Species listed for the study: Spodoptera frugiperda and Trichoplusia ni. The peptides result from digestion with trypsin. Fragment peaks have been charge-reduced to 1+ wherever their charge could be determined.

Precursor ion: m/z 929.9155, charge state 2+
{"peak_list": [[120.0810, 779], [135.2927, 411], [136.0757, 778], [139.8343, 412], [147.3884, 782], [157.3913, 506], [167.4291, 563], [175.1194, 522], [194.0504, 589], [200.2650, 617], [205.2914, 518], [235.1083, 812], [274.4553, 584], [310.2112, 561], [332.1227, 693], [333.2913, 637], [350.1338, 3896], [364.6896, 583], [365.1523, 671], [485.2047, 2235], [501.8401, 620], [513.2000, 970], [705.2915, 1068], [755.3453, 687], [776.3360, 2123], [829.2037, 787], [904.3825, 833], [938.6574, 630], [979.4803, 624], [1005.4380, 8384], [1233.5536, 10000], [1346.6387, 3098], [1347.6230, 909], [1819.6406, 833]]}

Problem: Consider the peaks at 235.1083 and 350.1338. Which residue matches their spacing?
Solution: Taking the difference yields 115.0255, in agreement with aspartate (D), residue mass 115.0269.

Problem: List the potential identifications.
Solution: FSDYIEVTQAHDYDR
Confidence: very strong

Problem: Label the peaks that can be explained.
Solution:
m/z 1233.5536: y10
m/z 1005.4380: y8
m/z 350.1338: b3
m/z 1346.6387: y11
m/z 485.2047: a4
m/z 776.3360: y6
m/z 705.2915: y5
m/z 513.2000: b4
m/z 904.3825: y7
m/z 235.1083: b2
m/z 120.0810: Imm-F
m/z 136.0757: Imm-Y
m/z 332.1227: b3-H2O
m/z 755.3453: y12(2+)
m/z 175.1194: y1